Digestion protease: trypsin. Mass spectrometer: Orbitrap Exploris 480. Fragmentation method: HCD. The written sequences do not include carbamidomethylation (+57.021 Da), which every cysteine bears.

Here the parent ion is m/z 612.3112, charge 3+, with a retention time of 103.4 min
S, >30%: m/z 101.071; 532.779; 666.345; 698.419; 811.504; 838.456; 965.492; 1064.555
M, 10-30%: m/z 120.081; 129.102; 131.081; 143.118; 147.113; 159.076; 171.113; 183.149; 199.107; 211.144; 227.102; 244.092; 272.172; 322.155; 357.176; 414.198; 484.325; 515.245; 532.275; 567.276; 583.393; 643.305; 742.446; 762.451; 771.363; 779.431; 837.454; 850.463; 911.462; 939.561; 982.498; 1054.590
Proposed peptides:
  QDISAQQVDALVEQYK: 98%
PTMs: none
Molecular formula: C79H127N21O29
Share of listed intensity explained: 50%
Identified fragments: 147.113 = y1, 567.276 = y4, 666.345 = y5, 779.431 = y6, 850.463 = y7, 965.492 = y8, 1064.555 = y9, 532.779 = y9++, 244.092 = b2, 357.176 = b3, 515.245 = b5, 643.305 = b6, 771.363 = b7, 129.102 = y1-H2O, 101.071 = a1, 131.081 = int(SA-CO), 159.076 = int(SA)
Probably mixed in: GLDGAIDVIVPR, charge 2, m/z 612.85; its peaks: 171.113 = b2, 272.172 = y2, 414.198 = b5, 484.325 = y4, 583.393 = y5, 698.419 = y6, 811.504 = y7, 939.561 = y9, 1054.590 = y10